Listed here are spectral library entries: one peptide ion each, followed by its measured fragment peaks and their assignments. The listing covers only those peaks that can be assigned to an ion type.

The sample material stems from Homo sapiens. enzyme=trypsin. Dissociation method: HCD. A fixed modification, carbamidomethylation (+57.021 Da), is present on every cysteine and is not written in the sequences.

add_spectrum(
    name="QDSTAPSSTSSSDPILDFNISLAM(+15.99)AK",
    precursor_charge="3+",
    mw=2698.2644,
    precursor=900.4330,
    mzs=np.array([101.071, 120.081, 129.102, 130.087, 147.112, 183.149, 185.128, 201.124, 211.144, 218.150, 229.117, 244.091, 365.183, 414.158, 436.221, 439.256, 485.198, 486.186, 503.208, 549.312, 572.342, 636.338, 724.892, 749.417, 863.463, 1010.524, 1061.553, 1125.562, 1238.638, 1251.485, 1448.782, 1461.647]),
    intensities=np.array([0.284, 0.399, 0.184, 0.189, 0.291, 0.554, 0.199, 0.340, 0.404, 0.384, 0.177, 0.238, 0.435, 0.203, 0.438, 0.328, 0.452, 0.220, 0.640, 0.207, 0.184, 1.000, 0.533, 0.322, 0.553, 0.525, 0.253, 0.819, 0.661, 0.529, 0.252, 0.163]),
    ann=["a(1)", "F immonium", "y(1)-H2O", "y(1)-NH3", "y(1)", "internal PI-CO", "internal LA", "y(2)-NH3", "internal PI", "y(2)", "internal LD", "b(2)", "y(3)", "b(4)-H2O", "y(4)", "internal DPIL", "b(5)-H2O", "b(5)-NH3", "b(5)", "y(5)", "y(6)-CH4SO", "y(6)", "y(13)++", "y(7)", "y(8)", "y(9)", "y(10)-CH4SO", "y(10)", "y(11)", "b(13)", "y(13)", "b(15)"]
)
Chance of being right: 99%

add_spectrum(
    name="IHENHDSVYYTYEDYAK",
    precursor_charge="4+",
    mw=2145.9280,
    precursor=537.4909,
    mzs=np.array([110.072, 129.103, 130.087, 136.076, 147.113, 218.150, 237.123, 251.151, 265.119, 373.665, 381.215, 390.129, 394.678, 408.141, 408.179, 417.182, 457.711, 466.716, 496.242, 548.248, 607.271, 625.283, 629.780, 671.302, 788.349, 833.351, 889.399, 914.412, 932.422, 1095.488]),
    intensities=np.array([0.038, 0.093, 0.051, 1.000, 0.069, 0.078, 0.049, 0.064, 0.054, 0.049, 0.098, 0.029, 0.051, 0.060, 0.064, 0.159, 0.148, 0.207, 0.151, 0.164, 0.068, 0.283, 0.077, 0.071, 0.241, 0.039, 0.086, 0.077, 0.190, 0.126]),
    ann=["H immonium", "y(1)-H2O", "y(1)-NH3", "Y immonium", "y(1)", "y(2)", "internal YT-CO", "b(2)", "internal YT", "b(6)++", "y(3)", "internal YED-H2O", "y(6)++", "internal YED", "b(7)-H2O++", "b(7)++", "b(8)-H2O++", "b(8)++", "y(4)", "b(9)++", "y(5)-H2O", "y(5)", "b(10)++", "b(11)-H2O++", "y(6)", "b(7)", "y(7)", "b(8)-H2O", "b(8)", "b(9)"]
)
Chance of being right: 99%

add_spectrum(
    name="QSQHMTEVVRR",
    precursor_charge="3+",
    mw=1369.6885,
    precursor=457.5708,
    mzs=np.array([101.071, 102.055, 104.053, 110.071, 112.087, 157.108, 158.092, 175.119, 188.103, 198.087, 199.070, 216.097, 265.181, 269.107, 314.191, 343.186, 380.228, 413.261, 430.287, 445.748, 451.566, 451.897, 463.204, 464.189, 512.328, 514.275, 529.355, 569.794, 578.304, 621.825, 742.418]),
    intensities=np.array([0.254, 0.098, 0.094, 0.483, 0.074, 0.030, 0.029, 0.472, 0.052, 0.130, 0.069, 0.032, 0.212, 0.055, 0.028, 0.202, 0.106, 0.062, 0.028, 0.356, 0.476, 1.000, 0.064, 0.100, 0.058, 0.266, 0.031, 0.093, 0.092, 0.124, 0.062]),
    ann=["a(1)", "E immonium", "M immonium", "H immonium", "R-NH3 immonium", "y(1)-H2O", "y(1)-NH3", "y(1)", "a(2)", "b(2)-H2O", "b(2)-NH3", "b(2)", "y(4)++", "internal HM", "y(2)-NH3", "y(8)+++", "y(6)++", "y(3)-NH3", "y(3)", "y(7)++", "parent-H2O+++", "parent-NH3+++", "b(4)-H2O", "b(4)-NH3", "y(4)-NH3", "y(8)++", "y(4)", "y(9)-NH3++", "y(9)++", "y(10)++", "y(6)-NH3"]
)
Chance of being right: 99%